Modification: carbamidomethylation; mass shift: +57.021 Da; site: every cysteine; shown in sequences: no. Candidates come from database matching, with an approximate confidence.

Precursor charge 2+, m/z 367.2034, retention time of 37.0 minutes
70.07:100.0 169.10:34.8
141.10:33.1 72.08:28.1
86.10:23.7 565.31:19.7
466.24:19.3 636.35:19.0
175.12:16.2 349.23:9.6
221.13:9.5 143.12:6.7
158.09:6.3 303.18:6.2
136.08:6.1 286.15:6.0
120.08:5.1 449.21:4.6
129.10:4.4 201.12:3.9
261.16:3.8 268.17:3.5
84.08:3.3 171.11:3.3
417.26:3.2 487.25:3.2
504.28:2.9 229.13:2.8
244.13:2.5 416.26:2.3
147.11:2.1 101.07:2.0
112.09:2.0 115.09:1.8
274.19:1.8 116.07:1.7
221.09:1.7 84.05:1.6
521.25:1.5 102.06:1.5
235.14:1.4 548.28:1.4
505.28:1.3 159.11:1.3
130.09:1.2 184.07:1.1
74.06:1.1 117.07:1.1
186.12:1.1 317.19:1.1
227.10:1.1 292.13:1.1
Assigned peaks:
imm P	70.07
imm V	72.08
imm R-NH3	112.09
imm Y	136.08
a2	141.10
int(AV-CO)	143.12
y1-NH3	158.09
b2	169.10
int(AV)	171.11
y1	175.12
int(YG)	221.09
y2-NH3	229.13
b3	268.17
y3-NH3	286.15
int(YGA)	292.13
y3	303.18
y4-NH3	449.21
y4	466.24
y5-NH3	548.28
y5	565.31
y6	636.35
Interpretation: PAVYGAR
Confidence: almost certain
Molecular formula: C33H52N10O9; Calculated monoisotopic mass: 732.3919 Da; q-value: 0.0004; Precursor neutral mass: 732.392 Da; Order not shown by the fragments: G5-A6

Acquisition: Source species: Glycine max. Leaf protein extracted with a plant total protein kit after methanol/acetone washes, tryptic digestion, shotgun LC-MS/MS on Orbitrap, Mascot search against soybean RefSeq. Sample conditions: material: leaf; setting: growth chamber, vermiculite; time: 28 days after planting. Protein digestion was performed with trypsin. Measurements were performed with Q Exactive HF as the instrument.